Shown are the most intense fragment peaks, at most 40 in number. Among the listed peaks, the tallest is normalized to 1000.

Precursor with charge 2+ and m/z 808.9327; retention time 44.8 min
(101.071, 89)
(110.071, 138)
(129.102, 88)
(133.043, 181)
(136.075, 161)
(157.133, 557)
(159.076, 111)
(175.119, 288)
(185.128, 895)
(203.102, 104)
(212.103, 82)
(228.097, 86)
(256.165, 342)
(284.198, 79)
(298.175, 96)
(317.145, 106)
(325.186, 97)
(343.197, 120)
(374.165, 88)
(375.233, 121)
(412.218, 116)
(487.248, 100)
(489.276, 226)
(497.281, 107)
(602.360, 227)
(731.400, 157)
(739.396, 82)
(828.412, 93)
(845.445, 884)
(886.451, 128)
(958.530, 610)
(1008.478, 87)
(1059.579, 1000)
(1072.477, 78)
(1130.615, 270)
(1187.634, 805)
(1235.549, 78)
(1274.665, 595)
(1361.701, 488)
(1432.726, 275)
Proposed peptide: ALASSGATINELNTVR - very strong, 99%
Modified residues: none | Formula: C67H117N21O25 | Error: -1.3 ppm | Matched intensity: 84% | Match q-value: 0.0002 | Protein: Glycerate kinase (LOC116304296, A0A6P8ISB3) | Position in protein: 188-203 | Measured neutral mass: 1615.851 Da
Identified fragments:
  1059.579 y9
  185.128 b2
  845.445 y7
  1187.634 y11
  958.530 y8
  1274.665 y12
  157.133 a2
  1361.701 y13
  256.165 b3
  175.119 y1
  1432.726 y14
  1130.615 y10
  602.360 y5
  489.276 y4
  731.400 y6
  886.451 b10
  375.233 y3
  343.197 b4
  412.218 b5-H2O
  159.076 int AS
  317.145 int SGAT
  487.248 b6
  325.186 b4-H2O
  828.412 y7-NH3

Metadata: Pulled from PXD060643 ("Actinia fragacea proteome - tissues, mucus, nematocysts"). The sample was prepared from Actinia fragacea. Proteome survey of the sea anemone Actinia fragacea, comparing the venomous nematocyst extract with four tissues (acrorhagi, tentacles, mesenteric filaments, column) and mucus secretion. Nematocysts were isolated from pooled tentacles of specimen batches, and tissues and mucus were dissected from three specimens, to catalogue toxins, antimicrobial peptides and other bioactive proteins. Recorded for this sample: material: nematocysts; extract: SDT buffer protein extract, trypsin digest. The peptides come from proteins digested with trypsin. The instrument was Q Exactive HF.